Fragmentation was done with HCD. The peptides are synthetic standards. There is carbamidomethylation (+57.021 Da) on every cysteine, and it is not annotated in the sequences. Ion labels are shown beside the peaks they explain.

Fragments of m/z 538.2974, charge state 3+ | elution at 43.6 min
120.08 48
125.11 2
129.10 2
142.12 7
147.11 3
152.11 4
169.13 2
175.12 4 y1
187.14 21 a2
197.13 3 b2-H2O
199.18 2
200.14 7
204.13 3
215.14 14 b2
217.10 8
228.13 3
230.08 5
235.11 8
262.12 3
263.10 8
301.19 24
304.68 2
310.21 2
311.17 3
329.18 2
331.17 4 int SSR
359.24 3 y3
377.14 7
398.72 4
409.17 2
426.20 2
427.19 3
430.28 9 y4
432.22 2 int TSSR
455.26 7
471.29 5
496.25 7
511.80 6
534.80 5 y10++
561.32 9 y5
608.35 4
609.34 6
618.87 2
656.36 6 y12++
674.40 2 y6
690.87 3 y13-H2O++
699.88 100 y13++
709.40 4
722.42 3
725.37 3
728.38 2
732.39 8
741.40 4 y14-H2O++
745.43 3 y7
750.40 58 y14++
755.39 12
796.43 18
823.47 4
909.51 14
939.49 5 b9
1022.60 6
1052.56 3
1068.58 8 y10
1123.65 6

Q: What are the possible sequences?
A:
1. LTSSRPPEALMAALR (prob. 99%)

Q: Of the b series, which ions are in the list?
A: b2 and b9.

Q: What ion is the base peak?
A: The peak at m/z 699.88 is y13++: the last 13 residues (SSRPPEALMAALR), charge 2+.

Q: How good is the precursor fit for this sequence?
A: The error is -3.9 ppm, given a calculated m/z of 538.2995.

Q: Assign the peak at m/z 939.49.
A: The m/z 939.49 peak is b9, meaning the first 9 residues (LTSSRPPEA), charge 1+.